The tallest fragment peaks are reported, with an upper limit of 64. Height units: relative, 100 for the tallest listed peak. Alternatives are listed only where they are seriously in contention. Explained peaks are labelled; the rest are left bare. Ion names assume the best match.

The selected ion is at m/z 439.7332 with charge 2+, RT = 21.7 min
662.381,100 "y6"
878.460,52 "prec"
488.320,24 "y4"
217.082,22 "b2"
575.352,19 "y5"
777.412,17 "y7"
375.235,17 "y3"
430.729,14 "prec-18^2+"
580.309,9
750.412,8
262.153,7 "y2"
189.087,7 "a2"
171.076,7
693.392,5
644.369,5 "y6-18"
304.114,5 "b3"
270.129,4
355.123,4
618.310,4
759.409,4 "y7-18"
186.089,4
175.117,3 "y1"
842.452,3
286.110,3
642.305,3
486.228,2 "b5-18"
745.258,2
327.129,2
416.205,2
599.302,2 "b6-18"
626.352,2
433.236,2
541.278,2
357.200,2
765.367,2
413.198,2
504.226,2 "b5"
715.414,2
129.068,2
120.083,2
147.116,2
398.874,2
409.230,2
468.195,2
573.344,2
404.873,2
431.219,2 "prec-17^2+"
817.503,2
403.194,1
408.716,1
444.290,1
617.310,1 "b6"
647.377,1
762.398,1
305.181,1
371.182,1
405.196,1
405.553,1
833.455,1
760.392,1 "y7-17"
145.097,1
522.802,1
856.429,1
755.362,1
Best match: TDSSLLSR (0.99)
Modified residues: none
Chemical formula: C35H63N11O15
Theoretical neutral mass: 877.4505 Da
Precursor error: +1.5 ppm
Cleavages seen: 7 of 7
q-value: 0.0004
Stretches of unproven order: none

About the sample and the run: Digestion was done with trypsin.